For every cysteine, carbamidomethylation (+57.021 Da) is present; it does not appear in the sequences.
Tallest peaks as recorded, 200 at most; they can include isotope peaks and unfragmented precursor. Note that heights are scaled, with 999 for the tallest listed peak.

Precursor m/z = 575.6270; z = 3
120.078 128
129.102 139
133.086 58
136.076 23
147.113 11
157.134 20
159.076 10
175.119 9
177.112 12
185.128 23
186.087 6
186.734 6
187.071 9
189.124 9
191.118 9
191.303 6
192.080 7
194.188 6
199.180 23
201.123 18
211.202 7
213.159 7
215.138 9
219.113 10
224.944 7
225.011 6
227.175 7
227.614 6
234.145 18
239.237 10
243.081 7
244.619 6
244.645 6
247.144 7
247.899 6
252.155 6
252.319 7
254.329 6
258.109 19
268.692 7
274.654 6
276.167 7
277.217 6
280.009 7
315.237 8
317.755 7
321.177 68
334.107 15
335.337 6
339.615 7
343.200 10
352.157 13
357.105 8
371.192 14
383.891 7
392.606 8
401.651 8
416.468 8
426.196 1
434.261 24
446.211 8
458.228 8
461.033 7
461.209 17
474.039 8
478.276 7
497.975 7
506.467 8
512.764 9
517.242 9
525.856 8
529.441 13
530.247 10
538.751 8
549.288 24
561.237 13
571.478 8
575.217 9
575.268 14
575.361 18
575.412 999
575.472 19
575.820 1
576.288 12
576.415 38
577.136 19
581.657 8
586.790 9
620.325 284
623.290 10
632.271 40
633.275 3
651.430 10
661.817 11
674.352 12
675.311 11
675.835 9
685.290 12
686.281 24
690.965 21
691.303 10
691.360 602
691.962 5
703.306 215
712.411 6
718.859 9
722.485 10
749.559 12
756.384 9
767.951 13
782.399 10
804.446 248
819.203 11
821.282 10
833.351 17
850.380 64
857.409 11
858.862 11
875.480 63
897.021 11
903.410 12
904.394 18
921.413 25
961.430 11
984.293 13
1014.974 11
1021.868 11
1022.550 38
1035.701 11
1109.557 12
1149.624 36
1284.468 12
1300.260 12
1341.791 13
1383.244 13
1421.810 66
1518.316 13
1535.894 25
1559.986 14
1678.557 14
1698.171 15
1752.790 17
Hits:
- DAM[Oxidation]LNAAFALAADISSK (confident, 99%)
Modifications: oxidation on M3
Elemental formula: C74H121N19O26S
Calculated mass: 1723.8451 Da
Precursor error: +8.2 ppm
Explained intensity: 48%
Bonds covered: 14 of 16
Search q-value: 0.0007
Precursor neutral mass: 1723.859 Da
Explained peaks:
- 147.113: y1
- 234.145: y2
- 321.177: y3
- 434.261: y4
- 549.288: y5
- 620.325: y6
- 691.360: y7
- 804.446: y8
- 875.480: y9
- 1022.550: y10
- 187.071: b2
- 334.107: b3
- 561.237: b5
- 632.271: b6
- 703.306: b7
- 850.380: b8
- 921.413: b9
- 129.102: y1-H2O
- 686.281: b7-NH3
- 833.351: b8-NH3
- 857.409: b9-CH4SO
- 903.410: b9-H2O
- 904.394: b9-NH3
- 159.076: a2
- 675.311: a7
- 157.134: internal AL-CO
- 185.128: internal AL
- 186.087: internal NA
- 191.118: internal AF-CO
- 201.123: internal IS
- 219.113: internal AF
- 258.109: internal AAD
- 371.192: internal LAAD
- 633.275: b6+i

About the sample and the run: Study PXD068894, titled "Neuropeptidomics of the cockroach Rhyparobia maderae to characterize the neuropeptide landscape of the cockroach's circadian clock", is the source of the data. Pooled tissues extracted in 50% methanol/1% formic acid, sonicated, centrifuged, methanol removed, desalted on C18 StageTips; EASY nanoLC 1000 coupled to Q Exactive Plus, data-dependent MS/MS, PEAKS identification. Recorded for this sample: organism: Rhyparobia maderae; material: brain and retrocerebral complex; health: healthy adult male; extract: 50% methanol, 1% formic acid. The proteins had been digested by trypsin. Recorded on Q Exactive Plus.